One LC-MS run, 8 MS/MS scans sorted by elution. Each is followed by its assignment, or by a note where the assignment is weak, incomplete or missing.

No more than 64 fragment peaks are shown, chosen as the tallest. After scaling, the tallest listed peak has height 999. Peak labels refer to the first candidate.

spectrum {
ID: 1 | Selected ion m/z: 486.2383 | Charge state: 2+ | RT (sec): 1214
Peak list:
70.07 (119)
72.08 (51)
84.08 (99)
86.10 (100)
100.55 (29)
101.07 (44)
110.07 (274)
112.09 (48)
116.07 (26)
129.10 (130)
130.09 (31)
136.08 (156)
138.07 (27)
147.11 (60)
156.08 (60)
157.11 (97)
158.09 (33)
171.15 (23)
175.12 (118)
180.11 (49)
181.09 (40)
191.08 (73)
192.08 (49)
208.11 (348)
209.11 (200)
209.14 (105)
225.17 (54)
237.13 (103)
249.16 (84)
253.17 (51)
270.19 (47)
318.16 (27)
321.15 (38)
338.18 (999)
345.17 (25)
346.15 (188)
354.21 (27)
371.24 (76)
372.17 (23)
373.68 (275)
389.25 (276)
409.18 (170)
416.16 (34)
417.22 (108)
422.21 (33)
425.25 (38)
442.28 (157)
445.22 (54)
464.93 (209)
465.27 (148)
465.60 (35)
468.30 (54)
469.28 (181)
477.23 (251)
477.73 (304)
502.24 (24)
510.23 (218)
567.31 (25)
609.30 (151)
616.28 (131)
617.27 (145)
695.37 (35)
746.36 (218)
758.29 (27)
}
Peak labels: 175.12 (y(1) +R), 338.18 (y(2) +Y), 510.23 (y(4) +GD), 609.30 (y(5) +V), 746.36 (y(6) +H), 373.68 (y(6)²⁺), 422.21 (y(7)²⁺ +P), 157.11 (y(1)-H2O), 158.09 (y(1)-NH3), 321.15 (y(2)-NH3), 208.11 (b(2)-H2O), 345.17 (b(3)-H2O), 346.15 (b(3)-NH3), 445.22 (b(4)-NH3), 502.24 (b(5)-NH3), 616.28 (b(6)-H2O), 617.27 (b(6)-NH3), 101.07 (a(1)), 477.23 (p-H2O²⁺), 477.73 (p-NH3²⁺), 209.14 (int(HV-CO)), 237.13 (int(HV)), 409.18 (int(HVGD)), 70.07 (immonium P), 72.08 (immonium V), 110.07 (immonium H), 112.09 (immonium R-NH3), 136.08 (immonium Y)
Possible sequences:
1. QPHVGDYR (confidence 0.99)
PTMs: none | Formula: C42H62N14O13 | Intensity explained: 63% | Backbone bonds with an ion: 6 of 7 | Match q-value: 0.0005 | Species: Homo sapiens

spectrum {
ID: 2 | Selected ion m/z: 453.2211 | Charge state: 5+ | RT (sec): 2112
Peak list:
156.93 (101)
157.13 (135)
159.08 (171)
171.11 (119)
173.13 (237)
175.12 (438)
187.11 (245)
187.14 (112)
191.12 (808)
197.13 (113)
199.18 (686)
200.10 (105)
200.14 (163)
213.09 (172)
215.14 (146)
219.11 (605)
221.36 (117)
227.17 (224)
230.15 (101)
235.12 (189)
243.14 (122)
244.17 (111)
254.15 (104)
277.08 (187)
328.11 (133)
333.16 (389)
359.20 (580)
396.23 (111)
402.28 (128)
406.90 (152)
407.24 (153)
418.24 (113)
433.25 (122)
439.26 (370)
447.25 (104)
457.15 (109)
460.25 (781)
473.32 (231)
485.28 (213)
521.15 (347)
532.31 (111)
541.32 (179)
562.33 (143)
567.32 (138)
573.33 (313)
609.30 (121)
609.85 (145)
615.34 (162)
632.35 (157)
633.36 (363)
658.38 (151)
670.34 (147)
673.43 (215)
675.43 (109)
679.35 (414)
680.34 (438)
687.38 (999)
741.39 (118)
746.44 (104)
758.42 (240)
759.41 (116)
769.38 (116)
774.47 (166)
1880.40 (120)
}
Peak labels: 175.12 (y(1) +R), 402.28 (y(3) +VK), 473.32 (y(4) +A), 673.43 (y(6) +SL), 774.47 (y(7) +T), 541.32 (y(10)²⁺ +GHI), 609.85 (y(11)²⁺ +H), 406.90 (y(11)³⁺), 658.38 (y(12)²⁺ +P), 439.26 (y(12)³⁺), 277.08 (b(2) +M[+15.9949]E), 521.15 (b(4) +ED), 532.31 (y(10)-H2O²⁺), 213.09 (b(2)-CH4SO), 457.15 (b(4)-CH4SO), 407.24 (y(11)³⁺+i)
Possible sequences:
1. M[+15.9949]EEDPDDVPHGHITSLAVKR (confidence 0.99)
PTMs: oxidation on M1 | Formula: C95H152N28O34S | Intensity explained: 22% | Backbone bonds with an ion: 10 of 19 | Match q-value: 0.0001 | Species: Homo sapiens
Likely co-fragmented peptide: FANLTPSR (2+), giving 219.11 (b(2)), 333.16 (b(3)), 359.20 (y(3)), 573.33 (y(5)), 687.38 (y(6))

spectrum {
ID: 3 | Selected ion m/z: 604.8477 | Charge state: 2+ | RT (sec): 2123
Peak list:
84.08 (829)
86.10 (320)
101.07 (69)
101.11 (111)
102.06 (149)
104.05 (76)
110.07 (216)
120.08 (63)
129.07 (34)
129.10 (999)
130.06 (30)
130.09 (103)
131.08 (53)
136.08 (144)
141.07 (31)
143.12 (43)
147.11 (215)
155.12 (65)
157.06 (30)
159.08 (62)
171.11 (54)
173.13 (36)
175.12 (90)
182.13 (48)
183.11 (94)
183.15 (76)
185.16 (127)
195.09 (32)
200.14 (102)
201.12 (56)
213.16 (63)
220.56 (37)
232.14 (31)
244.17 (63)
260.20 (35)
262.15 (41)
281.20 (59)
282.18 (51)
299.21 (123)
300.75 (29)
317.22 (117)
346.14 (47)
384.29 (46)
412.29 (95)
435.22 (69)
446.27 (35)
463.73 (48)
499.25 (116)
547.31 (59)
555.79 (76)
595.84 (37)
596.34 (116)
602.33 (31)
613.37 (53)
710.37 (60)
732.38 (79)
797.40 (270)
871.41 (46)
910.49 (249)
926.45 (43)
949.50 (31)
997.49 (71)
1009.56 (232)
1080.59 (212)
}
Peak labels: 147.11 (y(1) +K), 260.20 (y(2) +L), 317.22 (y(3) +G), 446.27 (y(4) +E), 547.31 (y(5) +T), 710.37 (y(6) +Y), 797.40 (y(7) +S), 910.49 (y(8) +I), 1009.56 (y(9) +V), 1080.59 (y(10) +A), 200.14 (b(2) +KA), 299.21 (b(3) +V), 412.29 (b(4) +I), 949.50 (b(9)), 129.10 (y(1)-H2O), 130.09 (y(1)-NH3), 182.13 (b(2)-H2O), 183.11 (b(2)-NH3), 281.20 (b(3)-H2O), 282.18 (b(3)-NH3), 101.11 (a(1)), 384.29 (a(4)), 595.84 (p-H2O²⁺), 596.34 (p-NH3²⁺), 143.12 (int(AV-CO)), 171.11 (int(AV)), 173.13 (int(IS-CO)), 185.16 (int(VI-CO)), 201.12 (int(IS)), 213.16 (int(VI)), 84.08 (immonium K-NH3), 86.10 (immonium L/I), 102.06 (immonium E), 136.08 (immonium Y)
Possible sequences:
1. KAVISYTEGLK (confidence 0.99)
PTMs: none | Formula: C55H93N13O17 | Intensity explained: 75% | Backbone bonds with an ion: 10 of 10 | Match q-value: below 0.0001 | Species: Homo sapiens

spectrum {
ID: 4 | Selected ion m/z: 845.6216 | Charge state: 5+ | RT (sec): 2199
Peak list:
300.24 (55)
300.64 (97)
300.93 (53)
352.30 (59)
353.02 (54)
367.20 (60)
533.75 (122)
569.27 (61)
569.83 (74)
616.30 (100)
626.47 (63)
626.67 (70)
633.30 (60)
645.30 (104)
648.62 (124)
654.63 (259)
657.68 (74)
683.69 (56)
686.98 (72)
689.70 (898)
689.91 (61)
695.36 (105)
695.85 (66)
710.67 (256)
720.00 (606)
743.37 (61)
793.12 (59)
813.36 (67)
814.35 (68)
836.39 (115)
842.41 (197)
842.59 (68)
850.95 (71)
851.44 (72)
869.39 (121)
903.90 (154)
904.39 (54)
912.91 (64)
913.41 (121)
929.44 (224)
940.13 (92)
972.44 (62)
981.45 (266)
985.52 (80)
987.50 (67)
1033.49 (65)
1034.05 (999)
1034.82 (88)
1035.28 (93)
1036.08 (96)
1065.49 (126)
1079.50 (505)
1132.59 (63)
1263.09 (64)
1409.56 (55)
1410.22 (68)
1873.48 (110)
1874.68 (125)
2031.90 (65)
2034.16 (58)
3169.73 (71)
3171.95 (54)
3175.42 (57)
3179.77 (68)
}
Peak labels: 743.37 (y(7)), 929.44 (y(9) +GE), 533.75 (y(10)²⁺ +H), 695.36 (y(13)²⁺ +PLL), 850.95 (y(16)²⁺ +PLT), 985.52 (y(19)²⁺ +PTA), 1034.05 (y(20)²⁺ +P), 689.70 (y(20)³⁺), 616.30 (b(5)), 569.27 (b(9)²⁺), 633.30 (b(10)²⁺ +Q), 869.39 (b(16)²⁺), 912.91 (b(17)²⁺ +S), 981.45 (b(18)²⁺ +H), 654.63 (b(18)³⁺), 686.98 (b(19)³⁺ +P), 1079.50 (b(20)²⁺ +V), 720.00 (b(20)³⁺), 903.90 (b(17)-H2O²⁺), 904.39 (b(17)-NH3²⁺), 972.44 (b(18)-H2O²⁺), 367.20 (int(PPTA)), 913.41 (b(17)²⁺+i)
Possible sequences:
1. HRGQHHQQQQAAGGSESHPVPPTAPLTPLLHGEGASQQPR (confidence 0.90)
PTMs: none | Formula: C179H279N63O57 | Intensity explained: 60% | Backbone bonds with an ion: 14 of 39 | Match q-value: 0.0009 | Species: Homo sapiens

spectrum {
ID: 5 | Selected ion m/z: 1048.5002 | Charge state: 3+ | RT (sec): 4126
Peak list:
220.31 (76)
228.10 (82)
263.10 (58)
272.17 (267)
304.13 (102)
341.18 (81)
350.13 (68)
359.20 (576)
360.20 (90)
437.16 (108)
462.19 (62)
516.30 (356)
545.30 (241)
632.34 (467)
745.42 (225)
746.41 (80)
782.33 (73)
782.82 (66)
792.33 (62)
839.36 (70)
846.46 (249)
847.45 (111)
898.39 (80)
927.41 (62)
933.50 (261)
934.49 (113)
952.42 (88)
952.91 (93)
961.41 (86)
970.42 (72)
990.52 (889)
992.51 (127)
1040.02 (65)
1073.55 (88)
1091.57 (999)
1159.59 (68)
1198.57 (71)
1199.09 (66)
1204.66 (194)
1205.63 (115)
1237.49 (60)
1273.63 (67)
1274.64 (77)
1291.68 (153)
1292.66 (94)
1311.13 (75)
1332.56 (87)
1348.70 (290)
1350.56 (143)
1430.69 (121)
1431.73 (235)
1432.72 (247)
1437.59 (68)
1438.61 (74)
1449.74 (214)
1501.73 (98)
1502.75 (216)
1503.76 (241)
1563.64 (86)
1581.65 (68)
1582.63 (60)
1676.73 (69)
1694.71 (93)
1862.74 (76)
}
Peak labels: 272.17 (y(2) +PR), 359.20 (y(3) +S), 545.30 (y(5) +SV), 632.34 (y(6) +S), 745.42 (y(7) +L), 846.46 (y(8) +T), 933.50 (y(9) +S), 990.52 (y(10) +G), 1091.57 (y(11) +T), 1204.66 (y(12) +L), 1291.68 (y(13) +S), 1348.70 (y(14) +G), 1449.74 (y(15) +T), 437.16 (b(4)), 1237.49 (b(12)), 1350.56 (b(13) +L), 1437.59 (b(14) +S), 1581.65 (b(16) +GS), 898.39 (b(18)²⁺ +LT), 970.42 (b(20)²⁺ +GS), 1073.55 (y(11)-H2O), 1274.64 (y(13)-NH3), 1431.73 (y(15)-H2O), 1432.72 (y(15)-NH3), 304.13 (b(3)-H2O), 1332.56 (b(13)-H2O), 1563.64 (b(16)-H2O), 782.33 (b(16)-H2O²⁺), 1676.73 (b(17)-H2O), 961.41 (b(20)-H2O²⁺), 263.10 (int(FD)), 350.13 (int(SFD))
Possible sequences:
1. SSFDSTTAESHSLSGSLTGSLTGSTLSSVSPR (confidence 0.99)
PTMs: none | Formula: C129H211N37O54 | Intensity explained: 68% | Backbone bonds with an ion: 18 of 31 | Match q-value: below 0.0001 | Species: Homo sapiens

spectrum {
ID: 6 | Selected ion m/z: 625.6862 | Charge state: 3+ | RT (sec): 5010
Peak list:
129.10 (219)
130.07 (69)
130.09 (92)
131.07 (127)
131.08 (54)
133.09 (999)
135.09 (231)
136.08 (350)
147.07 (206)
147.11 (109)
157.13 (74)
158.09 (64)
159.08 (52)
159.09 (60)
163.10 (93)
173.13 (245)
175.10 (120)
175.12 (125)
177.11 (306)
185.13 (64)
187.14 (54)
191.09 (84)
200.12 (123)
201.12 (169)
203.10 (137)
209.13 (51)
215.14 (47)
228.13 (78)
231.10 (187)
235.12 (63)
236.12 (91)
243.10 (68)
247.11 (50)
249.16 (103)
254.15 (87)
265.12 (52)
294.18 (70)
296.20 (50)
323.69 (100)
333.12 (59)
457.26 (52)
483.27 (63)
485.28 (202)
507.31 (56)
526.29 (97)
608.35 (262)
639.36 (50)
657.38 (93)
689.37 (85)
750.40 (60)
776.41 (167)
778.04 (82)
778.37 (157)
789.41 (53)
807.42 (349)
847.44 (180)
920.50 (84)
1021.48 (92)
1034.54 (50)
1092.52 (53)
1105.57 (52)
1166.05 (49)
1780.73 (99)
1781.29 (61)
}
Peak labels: 147.11 (y(1) +K), 750.40 (y(7)), 807.42 (y(8) +G), 920.50 (y(9) +L), 1105.57 (y(11) +NA), 231.10 (b(2) +TE), 657.38 (b(6)), 129.10 (y(1)-H2O), 130.09 (y(1)-NH3), 789.41 (y(8)-H2O), 526.29 (b(5)-H2O), 639.36 (b(6)-H2O), 203.10 (a(2))
Possible sequences:
1. TEVTIIINALGSNTSLTK (confidence 0.90)
PTMs: none | Formula: C81H143N21O29 | Intensity explained: 20% | Backbone bonds with an ion: 7 of 17 | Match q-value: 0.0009 | Species: Homo sapiens

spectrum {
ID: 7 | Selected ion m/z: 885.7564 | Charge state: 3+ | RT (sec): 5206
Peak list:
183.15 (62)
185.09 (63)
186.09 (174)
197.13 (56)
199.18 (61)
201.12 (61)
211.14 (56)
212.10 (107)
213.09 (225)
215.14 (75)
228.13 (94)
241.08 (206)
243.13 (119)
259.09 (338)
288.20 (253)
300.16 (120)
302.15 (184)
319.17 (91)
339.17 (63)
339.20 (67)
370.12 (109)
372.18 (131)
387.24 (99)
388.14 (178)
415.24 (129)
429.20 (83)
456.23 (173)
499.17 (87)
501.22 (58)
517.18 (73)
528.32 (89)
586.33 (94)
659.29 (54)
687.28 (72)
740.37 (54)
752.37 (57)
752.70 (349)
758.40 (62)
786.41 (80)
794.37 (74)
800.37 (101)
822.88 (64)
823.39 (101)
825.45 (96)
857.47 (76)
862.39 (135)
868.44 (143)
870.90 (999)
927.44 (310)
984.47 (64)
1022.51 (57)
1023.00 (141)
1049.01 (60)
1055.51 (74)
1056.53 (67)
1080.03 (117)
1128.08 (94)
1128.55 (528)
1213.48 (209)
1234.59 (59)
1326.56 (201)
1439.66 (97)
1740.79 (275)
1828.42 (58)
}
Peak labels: 319.17 (y(3) +SGR), 456.23 (y(4) +H), 823.39 (y(15)²⁺), 300.16 (b(3) +GIE), 429.20 (b(4) +E), 687.28 (b(6) +EE), 800.37 (b(7) +I), 302.15 (y(3)-NH3), 659.29 (a(6))
Possible sequences:
1. GIEEEEILPGFILCDPNNLCHSGR (confidence 0.90)
PTMs: none | Formula: C114H179N31O38S2 | Intensity explained: 11% | Backbone bonds with an ion: 7 of 23 | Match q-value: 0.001 | Species: Homo sapiens

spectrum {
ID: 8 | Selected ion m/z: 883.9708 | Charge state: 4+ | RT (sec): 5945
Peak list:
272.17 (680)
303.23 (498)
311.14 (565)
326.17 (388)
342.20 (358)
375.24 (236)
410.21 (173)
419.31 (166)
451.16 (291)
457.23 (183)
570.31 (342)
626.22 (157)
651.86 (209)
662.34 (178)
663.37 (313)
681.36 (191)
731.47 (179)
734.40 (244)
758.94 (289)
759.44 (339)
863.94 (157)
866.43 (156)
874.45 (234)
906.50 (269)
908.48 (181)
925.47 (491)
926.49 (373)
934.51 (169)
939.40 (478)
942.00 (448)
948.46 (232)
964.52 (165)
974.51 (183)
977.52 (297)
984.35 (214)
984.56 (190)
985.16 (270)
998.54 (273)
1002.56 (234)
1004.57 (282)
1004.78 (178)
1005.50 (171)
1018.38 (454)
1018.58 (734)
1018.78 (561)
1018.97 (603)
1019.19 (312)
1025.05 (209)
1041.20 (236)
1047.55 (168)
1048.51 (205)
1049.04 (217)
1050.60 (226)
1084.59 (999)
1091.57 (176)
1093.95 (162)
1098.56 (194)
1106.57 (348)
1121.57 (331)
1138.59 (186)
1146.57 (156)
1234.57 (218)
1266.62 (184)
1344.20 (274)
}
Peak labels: 663.37 (y(7)), 734.40 (y(8) +A), 863.94 (y(17)²⁺), 942.00 (y(19)²⁺ +GV), 998.54 (y(20)²⁺ +L), 681.36 (b(5)), 925.47 (b(7) +PF), 1005.50 (b(8)-NH3), 1121.57 (b(20)-NH3²⁺)
Possible sequences:
1. KFLYEPFPVESSLLGVLSDHLNAEIAGGTITSK (confidence 0.60)

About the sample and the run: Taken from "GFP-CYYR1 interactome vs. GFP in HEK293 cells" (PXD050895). The analysed material came from Homo sapiens. GFP-Trap pull-down from transfected HEK293 lysates, on-bead trypsin/LysC digestion, C18 StageTip desalting; nanoLC (50 cm C18, 91 min gradient) on Q Exactive HF-X, data-dependent top-20 HCD, label-free quantification. Experimental condition: strain: HEK293; material: cell lysate; extract: GFP-Trap affinity pull-down. The protease used was trypsin. Run on Q Exactive HF-X, fragmented with HCD.